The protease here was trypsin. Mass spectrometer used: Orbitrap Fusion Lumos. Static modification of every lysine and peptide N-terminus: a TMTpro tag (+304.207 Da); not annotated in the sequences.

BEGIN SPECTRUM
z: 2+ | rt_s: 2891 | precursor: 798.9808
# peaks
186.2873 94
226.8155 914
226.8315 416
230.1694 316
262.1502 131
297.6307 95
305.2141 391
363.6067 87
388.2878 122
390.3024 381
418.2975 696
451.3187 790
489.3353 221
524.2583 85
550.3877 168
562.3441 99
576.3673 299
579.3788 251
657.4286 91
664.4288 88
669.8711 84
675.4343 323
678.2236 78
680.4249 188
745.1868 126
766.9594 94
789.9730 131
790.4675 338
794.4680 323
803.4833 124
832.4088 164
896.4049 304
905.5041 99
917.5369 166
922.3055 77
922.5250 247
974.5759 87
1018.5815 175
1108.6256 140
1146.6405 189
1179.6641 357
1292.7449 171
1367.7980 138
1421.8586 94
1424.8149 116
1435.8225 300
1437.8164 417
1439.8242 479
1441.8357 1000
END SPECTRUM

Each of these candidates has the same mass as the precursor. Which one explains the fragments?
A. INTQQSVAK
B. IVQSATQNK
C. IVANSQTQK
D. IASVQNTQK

Option D.

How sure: 99%
Peak identities: 305.21 = tag ion, 390.30 = a1, 418.30 = b1, 451.32 = y1, 489.34 = b2, 576.37 = b3, 579.38 = y2, 657.43 = b4-H2O, 675.43 = b4, 680.42 = y3, 789.97 = parent-H2O^2+, 790.47 = parent-NH3^2+, 794.47 = y4, 905.50 = y5-NH3, 917.54 = b6, 922.53 = y5, 1018.58 = b7, 1108.63 = y7, 1146.64 = b8, 1179.66 = y8